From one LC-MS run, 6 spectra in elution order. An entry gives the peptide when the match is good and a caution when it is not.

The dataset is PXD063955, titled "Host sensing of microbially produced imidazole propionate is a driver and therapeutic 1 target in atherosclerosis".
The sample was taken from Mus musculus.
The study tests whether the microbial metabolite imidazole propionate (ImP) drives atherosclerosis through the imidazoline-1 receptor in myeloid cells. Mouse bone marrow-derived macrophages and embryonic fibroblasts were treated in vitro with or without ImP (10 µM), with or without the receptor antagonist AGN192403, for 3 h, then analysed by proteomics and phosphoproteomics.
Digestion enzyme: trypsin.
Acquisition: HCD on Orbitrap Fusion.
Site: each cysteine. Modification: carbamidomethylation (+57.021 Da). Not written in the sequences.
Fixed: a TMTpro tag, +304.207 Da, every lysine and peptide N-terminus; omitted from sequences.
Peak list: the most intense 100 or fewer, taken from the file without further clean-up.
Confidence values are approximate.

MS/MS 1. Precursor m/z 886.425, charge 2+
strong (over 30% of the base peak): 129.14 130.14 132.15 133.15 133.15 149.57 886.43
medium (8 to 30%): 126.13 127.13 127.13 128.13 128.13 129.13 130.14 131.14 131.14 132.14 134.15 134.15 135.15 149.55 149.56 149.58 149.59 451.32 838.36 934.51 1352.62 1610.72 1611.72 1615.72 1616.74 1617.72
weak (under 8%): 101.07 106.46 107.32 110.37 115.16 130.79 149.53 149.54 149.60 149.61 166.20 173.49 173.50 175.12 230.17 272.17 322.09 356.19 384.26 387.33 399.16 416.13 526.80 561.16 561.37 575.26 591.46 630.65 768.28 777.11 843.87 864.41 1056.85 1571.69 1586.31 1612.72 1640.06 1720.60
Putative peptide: DCEEPLTSYTPR (60%)
Explained peaks: 175.12 y1, 272.17 y2, 934.51 y8, 1352.62 y11, 838.36 b4, 356.19 y3-NH3, 886.43 p²⁺, 126.13 tag reporter, 127.13 tag reporter, 127.13 tag reporter, 128.13 tag reporter, 128.13 tag reporter, 129.13 tag reporter, 129.14 tag reporter, 130.14 tag reporter, 130.14 tag reporter, 131.14 tag reporter, 131.14 tag reporter, 132.14 tag reporter, 132.15 tag reporter, 133.15 tag reporter, 133.15 tag reporter, 134.15 tag reporter, 134.15 tag reporter, 135.15 tag reporter

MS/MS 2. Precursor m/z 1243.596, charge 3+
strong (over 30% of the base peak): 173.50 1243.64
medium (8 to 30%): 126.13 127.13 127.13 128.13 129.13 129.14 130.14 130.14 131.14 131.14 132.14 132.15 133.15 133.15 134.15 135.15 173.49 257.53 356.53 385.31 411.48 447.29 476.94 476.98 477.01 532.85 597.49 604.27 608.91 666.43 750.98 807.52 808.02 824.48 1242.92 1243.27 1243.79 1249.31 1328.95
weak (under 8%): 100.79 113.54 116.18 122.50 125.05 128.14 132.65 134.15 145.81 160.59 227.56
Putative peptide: none found

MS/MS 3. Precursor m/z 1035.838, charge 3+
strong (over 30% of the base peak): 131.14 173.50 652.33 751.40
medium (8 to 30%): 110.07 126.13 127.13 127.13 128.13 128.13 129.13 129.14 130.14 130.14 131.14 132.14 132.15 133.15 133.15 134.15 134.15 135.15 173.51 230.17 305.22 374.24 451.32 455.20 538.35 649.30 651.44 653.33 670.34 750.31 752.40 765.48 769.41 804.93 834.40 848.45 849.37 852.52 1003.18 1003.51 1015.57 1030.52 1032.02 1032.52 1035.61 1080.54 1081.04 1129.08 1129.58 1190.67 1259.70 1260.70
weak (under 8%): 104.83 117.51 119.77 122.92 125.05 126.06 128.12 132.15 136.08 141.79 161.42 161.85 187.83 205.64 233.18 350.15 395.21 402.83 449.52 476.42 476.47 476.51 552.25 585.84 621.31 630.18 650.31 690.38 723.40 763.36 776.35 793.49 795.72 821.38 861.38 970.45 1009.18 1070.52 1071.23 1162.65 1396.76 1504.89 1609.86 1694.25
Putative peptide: unidentified

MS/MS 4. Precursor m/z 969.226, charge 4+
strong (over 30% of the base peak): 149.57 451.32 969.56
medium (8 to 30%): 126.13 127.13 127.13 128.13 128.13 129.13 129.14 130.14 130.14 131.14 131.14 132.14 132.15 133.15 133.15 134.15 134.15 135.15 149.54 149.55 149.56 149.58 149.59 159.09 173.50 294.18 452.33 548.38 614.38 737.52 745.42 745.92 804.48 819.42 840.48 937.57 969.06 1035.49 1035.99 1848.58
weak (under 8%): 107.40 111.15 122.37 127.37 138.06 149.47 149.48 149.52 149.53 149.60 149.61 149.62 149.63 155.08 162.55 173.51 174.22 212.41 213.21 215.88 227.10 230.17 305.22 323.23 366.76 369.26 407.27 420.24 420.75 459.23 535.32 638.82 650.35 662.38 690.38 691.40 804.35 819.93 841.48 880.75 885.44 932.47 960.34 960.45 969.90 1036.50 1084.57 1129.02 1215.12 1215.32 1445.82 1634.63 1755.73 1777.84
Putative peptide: not identified

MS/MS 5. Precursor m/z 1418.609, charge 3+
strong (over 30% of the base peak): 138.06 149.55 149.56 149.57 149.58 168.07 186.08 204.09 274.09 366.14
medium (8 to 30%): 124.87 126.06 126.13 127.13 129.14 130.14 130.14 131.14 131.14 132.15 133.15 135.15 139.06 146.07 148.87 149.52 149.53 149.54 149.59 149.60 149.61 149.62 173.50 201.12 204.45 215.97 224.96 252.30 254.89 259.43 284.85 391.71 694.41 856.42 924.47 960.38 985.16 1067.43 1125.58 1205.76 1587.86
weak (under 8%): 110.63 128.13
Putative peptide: unassigned

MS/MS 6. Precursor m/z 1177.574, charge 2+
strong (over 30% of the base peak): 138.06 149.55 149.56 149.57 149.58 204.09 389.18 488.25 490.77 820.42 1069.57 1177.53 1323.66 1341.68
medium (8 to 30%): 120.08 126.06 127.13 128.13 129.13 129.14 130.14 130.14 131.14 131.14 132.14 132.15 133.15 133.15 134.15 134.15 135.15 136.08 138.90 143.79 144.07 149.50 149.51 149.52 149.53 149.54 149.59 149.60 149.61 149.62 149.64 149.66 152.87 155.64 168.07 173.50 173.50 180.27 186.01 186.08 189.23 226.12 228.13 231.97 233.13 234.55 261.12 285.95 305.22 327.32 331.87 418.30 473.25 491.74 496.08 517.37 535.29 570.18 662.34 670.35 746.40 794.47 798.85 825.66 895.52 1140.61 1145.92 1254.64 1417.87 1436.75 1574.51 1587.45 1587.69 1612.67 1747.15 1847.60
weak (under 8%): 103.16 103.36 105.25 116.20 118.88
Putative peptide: no peptide assigned